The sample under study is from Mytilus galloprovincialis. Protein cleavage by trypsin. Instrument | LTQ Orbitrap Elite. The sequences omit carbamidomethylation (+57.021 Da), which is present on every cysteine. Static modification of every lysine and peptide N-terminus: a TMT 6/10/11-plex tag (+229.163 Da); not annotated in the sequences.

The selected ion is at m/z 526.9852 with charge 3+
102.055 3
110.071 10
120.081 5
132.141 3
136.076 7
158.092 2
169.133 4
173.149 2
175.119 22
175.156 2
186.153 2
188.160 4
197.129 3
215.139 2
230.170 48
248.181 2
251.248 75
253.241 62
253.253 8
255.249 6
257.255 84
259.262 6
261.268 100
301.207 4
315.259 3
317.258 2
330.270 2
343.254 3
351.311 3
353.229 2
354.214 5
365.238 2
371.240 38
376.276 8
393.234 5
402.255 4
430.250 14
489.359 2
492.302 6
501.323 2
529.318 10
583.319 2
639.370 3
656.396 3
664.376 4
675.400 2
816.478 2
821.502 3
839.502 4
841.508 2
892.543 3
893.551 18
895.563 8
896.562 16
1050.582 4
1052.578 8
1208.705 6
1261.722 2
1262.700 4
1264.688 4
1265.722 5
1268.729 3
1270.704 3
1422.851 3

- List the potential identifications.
  YVFKPDPVR (confident)

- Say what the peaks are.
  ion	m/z
y1 +R	175.119
y3 +PV	371.240
y5 +PD	583.319
b1 +Y	393.234
b2 +V	492.302
b3 +F	639.370
b6 +KPD	1208.705
y1-NH3	158.092
y3-H2O	353.229
y3-NH3	354.214
a1	365.238
F immonium	120.081
Y immonium	136.076
intact tag	230.170